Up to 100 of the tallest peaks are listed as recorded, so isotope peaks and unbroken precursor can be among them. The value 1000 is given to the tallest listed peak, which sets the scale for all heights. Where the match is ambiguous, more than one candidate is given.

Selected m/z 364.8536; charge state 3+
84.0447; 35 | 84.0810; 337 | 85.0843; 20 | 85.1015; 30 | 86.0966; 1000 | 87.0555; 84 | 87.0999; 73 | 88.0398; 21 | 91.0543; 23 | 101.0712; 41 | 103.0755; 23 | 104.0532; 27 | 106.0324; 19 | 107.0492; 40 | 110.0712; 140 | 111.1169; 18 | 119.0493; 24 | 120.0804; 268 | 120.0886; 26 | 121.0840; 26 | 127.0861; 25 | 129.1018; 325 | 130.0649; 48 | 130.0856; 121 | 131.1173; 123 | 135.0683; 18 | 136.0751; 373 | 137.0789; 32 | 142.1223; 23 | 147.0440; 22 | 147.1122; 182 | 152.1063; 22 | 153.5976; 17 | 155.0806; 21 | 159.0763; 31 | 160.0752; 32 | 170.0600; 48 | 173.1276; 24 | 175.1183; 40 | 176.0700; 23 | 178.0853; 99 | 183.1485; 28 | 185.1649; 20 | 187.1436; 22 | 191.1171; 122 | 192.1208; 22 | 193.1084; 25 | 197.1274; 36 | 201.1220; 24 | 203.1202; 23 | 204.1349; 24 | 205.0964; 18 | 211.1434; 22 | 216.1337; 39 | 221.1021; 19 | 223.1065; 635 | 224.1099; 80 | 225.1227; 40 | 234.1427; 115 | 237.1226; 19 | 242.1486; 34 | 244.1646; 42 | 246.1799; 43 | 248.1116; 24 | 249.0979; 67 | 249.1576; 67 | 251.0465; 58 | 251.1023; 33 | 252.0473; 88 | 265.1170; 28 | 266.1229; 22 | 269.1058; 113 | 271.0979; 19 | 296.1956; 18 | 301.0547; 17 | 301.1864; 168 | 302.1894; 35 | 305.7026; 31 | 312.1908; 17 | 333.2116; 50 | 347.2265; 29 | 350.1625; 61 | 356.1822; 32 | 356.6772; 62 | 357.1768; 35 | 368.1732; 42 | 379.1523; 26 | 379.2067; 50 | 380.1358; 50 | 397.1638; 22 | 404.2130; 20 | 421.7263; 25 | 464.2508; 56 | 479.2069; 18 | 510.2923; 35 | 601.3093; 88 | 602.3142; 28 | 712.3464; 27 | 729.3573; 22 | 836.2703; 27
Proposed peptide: SYLQHMVSK
Conf.: almost certain, 99%
Alternatives: -
PTMs: none
Matched intensity: 62%
Bond coverage: 7 of 8
Order not fixed by the main ion series: S1-Y2
Fragment annotation: 84.0447 [immonium Q-NH3], 84.0810 [immonium K-NH3], 85.0843 [immonium K-NH3 iso1], 86.0966 [immonium L/I], 87.0999 [immonium L/I iso1], 101.0712 [immonium Q], 104.0532 [immonium M], 110.0712 [immonium H], 129.1018 [y1-H2O+], 130.0856 [y1-NH3+], 136.0751 [immonium Y], 137.0789 [immonium Y iso1], 147.1122 [y1+], 216.1337 [y2-H2O+], 223.1065 [a2+], 224.1099 [a2+ iso1], 234.1427 [y2+], 242.1486 [int(LQ)], 251.1023 [b2+], 266.1229 [int(QH)], 269.1058 [int(HM)], 333.2116 [y3+], 356.1822 [y6-H2O++], 356.6772 [y6-NH3++], 357.1768 [y6-NH3++ iso1], 368.1732 [int(HMV)], 379.2067 [int(LQH)], 397.1638 [int(QHM)], 421.7263 [y7++], 464.2508 [y4+], 601.3093 [y5+], 602.3142 [y5+ iso1], 712.3464 [y6-NH3+], 729.3573 [y6+]

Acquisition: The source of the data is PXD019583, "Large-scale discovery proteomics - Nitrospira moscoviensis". The sample was taken from Nitrospira moscoviensis. Experimental condition: run type: fraction series; strain: M-1; genome: NZ_CP011801.1; material: cells; medium: NOB mineral salts medium with nitrite; setting: membrane bioreactor, steady state; extract: soluble protein fraction, high pH reversed-phase fractionated; fraction: high pH fraction 4. Digestion of the proteins employed trypsin. Spectra were acquired on Q Exactive.